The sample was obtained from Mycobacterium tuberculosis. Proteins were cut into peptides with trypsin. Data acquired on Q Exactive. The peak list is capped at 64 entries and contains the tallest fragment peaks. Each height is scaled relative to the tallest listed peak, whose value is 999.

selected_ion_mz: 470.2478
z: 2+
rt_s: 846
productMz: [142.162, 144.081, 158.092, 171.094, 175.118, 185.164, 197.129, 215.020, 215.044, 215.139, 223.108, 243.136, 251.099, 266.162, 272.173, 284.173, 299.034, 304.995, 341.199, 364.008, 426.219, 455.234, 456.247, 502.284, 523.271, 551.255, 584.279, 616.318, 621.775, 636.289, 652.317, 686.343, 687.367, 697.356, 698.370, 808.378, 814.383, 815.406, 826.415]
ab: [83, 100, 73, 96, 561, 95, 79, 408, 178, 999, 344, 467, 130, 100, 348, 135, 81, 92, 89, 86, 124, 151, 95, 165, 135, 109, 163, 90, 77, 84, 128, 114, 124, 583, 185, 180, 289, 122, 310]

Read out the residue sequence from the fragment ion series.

Precursor m/z = 470.2478, charge = 2+, neutral mass = 938.481 Da.

We read the y series from the C-terminus, starting from water plus a proton (19.018):
y2 284.173: +265.155 = a gap consistent with H + K
y3 341.199: +57.026 = G
y4 455.234: +114.035 = N
y5 584.279: +129.045 = E
y6 697.356: +113.077 = L/I
y7 826.415: +129.059 = E
Step from the last y ion to MH+: 113.07 = L/I

Combined: LELENG[265.155]. These steps give only the mass of each gap. Leu and Ile weigh the same, so both are written L.

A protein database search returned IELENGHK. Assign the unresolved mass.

265.155: HK, 265.154 by calculation
Peptide mass: 938.482 Da (calculated).

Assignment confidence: 99%
Fragment assignments: a2+ (215.14) | b2+ (243.14) | y2-H2O+ (266.16) | y2+ (284.17) | y3+ (341.20) | y4+ (455.23) | y5+ (584.28) | y6+ (697.36) | y7+ (826.42)